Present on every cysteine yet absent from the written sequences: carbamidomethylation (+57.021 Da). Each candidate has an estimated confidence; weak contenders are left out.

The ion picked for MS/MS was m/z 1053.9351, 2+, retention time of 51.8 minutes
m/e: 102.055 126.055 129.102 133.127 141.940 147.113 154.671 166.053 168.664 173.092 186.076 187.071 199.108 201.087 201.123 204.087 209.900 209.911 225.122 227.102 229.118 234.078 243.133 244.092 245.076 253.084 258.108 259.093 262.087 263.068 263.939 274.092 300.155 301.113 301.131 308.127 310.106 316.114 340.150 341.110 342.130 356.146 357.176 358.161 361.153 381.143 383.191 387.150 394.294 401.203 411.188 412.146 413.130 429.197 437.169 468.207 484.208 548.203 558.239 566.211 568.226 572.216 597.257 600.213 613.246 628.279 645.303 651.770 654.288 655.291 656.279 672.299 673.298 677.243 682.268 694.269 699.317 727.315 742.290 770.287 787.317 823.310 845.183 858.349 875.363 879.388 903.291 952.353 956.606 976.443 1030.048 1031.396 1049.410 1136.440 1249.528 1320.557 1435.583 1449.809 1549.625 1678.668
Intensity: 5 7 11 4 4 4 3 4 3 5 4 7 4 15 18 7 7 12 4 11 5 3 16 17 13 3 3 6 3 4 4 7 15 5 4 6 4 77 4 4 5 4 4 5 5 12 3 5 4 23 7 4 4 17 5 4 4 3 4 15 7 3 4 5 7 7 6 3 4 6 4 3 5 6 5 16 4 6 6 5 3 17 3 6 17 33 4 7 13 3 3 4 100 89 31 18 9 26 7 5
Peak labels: 147.113 [y1]; 694.269 [y5]; 823.310 [y6]; 952.353 [y7]; 1049.410 [y8]; 1136.440 [y9]; 1249.528 [y10]; 1320.557 [y11]; 1435.583 [y12]; 1549.625 [y13]; 1678.668 [y14]; 201.087 [b2]; 316.114 [b3]; 429.197 [b4]; 558.239 [b5]; 787.317 [b7]; 858.349 [b8]; 129.102 [y1-H2O]; 548.203 [y4-NH3]; 677.243 [y5-NH3]; 1031.396 [y8-H2O]; 651.770 [y11-H2O^2+]; 411.188 [b4-H2O]; 770.287 [b7-NH3]; 173.092 [a2]; 401.203 [a4]; 187.071 [int. DA]; 199.108 [int. PE-CO]; 201.123 [int. LS]; 225.122 [int. IE-H2O]; 227.102 [int. PE]; 229.118 [int. DI]; 243.133 [int. IE]; 244.092 [int. EN]; 245.076 [int. ED]; 259.093 [int. EE]; 300.155 [int. DAL]; 301.113 [int. NDA]; 340.150 [int. EDI-H2O]; 356.146 [int. PEE]; 357.176 [int. IEN]; 358.161 [int. EDI]; 102.055 [immonium E]
Call: AEDIENDALSPEEQ[Deamidated]EECK
Confidence: 99%
Modifications: deamidation on Q14; Elemental formula: C84H131N21O40S; Mass error: -1.3 ppm; Matched intensity: 64%; Backbone bonds with an ion: 13 of 17; Protein match: E3 SUMO-protein ligase RanBP2 (RANBP2, P49792); Protein's organism: Homo sapiens; Observed mass: 2105.856 Da

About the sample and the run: The sample is from Homo sapiens. Experimental condition: material: T lymphocyte nuclei; extract: TiO2 phosphopeptide enrichment; silac mix: resting vs IL-2 stimulated 5 min. The digesting enzyme was trypsin. Fragmentation was carried out by HCD.